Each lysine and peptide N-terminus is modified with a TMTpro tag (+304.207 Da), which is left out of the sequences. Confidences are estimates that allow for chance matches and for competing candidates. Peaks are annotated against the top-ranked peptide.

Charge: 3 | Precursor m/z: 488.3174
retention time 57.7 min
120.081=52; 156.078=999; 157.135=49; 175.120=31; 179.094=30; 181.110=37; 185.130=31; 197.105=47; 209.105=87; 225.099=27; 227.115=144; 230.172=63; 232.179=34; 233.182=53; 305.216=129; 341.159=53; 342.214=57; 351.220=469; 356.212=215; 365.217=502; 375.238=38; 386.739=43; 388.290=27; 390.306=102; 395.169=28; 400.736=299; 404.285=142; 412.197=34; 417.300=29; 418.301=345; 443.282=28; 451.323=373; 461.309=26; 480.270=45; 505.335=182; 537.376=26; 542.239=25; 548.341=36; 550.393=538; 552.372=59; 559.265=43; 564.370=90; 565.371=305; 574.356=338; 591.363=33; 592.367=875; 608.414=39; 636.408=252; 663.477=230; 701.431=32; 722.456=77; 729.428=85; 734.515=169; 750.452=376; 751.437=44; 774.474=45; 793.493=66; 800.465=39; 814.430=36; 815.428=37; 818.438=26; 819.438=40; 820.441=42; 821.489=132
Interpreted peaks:
451.323 → y1 +K
550.393 → y2 +V
663.477 → y3 +I
734.515 → y4 +A
404.285 → b1 +V
505.335 → b2 +T
592.367 → b3 +S
729.428 → b4 +H
365.217 → b4 2+
800.465 → b5 +A
400.736 → b5 2+
574.356 → b3-H2O
356.212 → b4-H2O 2+
564.370 → a3
701.431 → a4
157.135 → AI-CO internal
181.110 → HA-CO internal
185.130 → AI internal
197.105 → SH-CO internal
209.105 → HA internal
225.099 → SH internal
305.216 → tag ion
ID: VTSHAIVK (prob. 0.99)
Molecular formula: C54[13C]14H117N13[15N]4O17
Error: +9.5 ppm
Bonds covered: 7 of 7
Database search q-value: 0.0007
Protein: Neurofilament medium polypeptide (Nefm, P08553)
Protein's organism: Mus musculus
Stretches of unproven order: none

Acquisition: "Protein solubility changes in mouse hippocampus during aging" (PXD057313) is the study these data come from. The sample comes from Mus musculus. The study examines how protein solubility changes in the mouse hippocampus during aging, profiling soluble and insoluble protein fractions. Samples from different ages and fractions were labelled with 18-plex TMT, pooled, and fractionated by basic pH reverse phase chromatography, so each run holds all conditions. Sample details: run type: fraction series; material: hippocampus; fraction: 8. Enzyme: trypsin. The spectra come from Orbitrap Exploris 480, and fragmentation was by HCD.